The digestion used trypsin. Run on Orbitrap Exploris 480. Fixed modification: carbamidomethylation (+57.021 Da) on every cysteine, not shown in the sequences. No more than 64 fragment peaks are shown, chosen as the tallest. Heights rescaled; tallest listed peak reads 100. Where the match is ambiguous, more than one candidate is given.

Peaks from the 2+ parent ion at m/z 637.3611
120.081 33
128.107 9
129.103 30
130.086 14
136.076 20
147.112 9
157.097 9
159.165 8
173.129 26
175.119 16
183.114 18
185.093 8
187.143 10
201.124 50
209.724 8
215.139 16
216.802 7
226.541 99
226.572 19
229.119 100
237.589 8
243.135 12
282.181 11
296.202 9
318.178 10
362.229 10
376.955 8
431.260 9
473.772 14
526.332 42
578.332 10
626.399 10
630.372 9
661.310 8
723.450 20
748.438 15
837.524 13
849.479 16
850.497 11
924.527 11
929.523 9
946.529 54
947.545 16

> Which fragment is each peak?
147.11: y1 +K, 318.18: y3 +NG, 431.26: y4 +I, 578.33: y5 +F, 748.44: y7 +GL, 849.48: y8 +T, 946.53: y9 +P, 473.77: y9²⁺, 229.12: b2 +VE, 129.10: y1-H2O, 130.09: y1-NH3, 929.52: y9-NH3, 201.12: a2, 120.08: Imm-F

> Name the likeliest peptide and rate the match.
VEVPTGLFINGK
Estimated probability: 99%